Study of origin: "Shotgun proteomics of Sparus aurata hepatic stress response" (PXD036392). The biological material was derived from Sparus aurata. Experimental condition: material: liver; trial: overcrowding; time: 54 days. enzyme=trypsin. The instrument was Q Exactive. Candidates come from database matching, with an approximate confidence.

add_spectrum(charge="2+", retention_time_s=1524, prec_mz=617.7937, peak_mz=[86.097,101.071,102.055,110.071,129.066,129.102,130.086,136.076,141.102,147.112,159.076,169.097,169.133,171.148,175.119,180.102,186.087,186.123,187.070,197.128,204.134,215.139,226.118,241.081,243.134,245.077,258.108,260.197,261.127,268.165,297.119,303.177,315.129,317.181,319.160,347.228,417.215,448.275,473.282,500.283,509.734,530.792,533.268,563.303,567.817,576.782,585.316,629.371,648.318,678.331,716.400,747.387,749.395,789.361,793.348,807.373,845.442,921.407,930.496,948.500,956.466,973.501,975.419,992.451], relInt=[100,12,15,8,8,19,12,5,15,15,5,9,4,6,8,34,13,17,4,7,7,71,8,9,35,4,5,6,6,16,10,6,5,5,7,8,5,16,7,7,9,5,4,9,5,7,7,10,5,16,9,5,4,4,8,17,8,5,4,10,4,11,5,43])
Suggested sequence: LEGQEDDTSLK (99%)
Modifications: none; Theoretical neutral mass: 1233.5725 Da; Error: +0.3 ppm; Bonds covered: 8 of 10; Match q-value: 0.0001; Protein: Phosphatase, orphan 2 (PHOSPHO2, A0A671TI33); Residues: 211-221; Order not fixed by the main ion series: L1-E2, G3-Q4
Ion assignments:
imm. L/I	86.097
a2	215.139
y9	992.451
b2	243.134
y1-H2O	129.102
y7	807.373
y4	448.275
y6	678.331
y1	147.112
imm. E	102.055
internal GQ	186.087
y1-NH3	130.086
imm. Q	101.071
internal EGQ-H2O	297.119
y5	563.303
y3	347.228
y2	260.197
internal EG-CO	159.076
internal QE	258.108
internal EGQ	315.129
y9-NH3	975.419
internal EG	187.070
y7-H2O	789.361
internal ED	245.077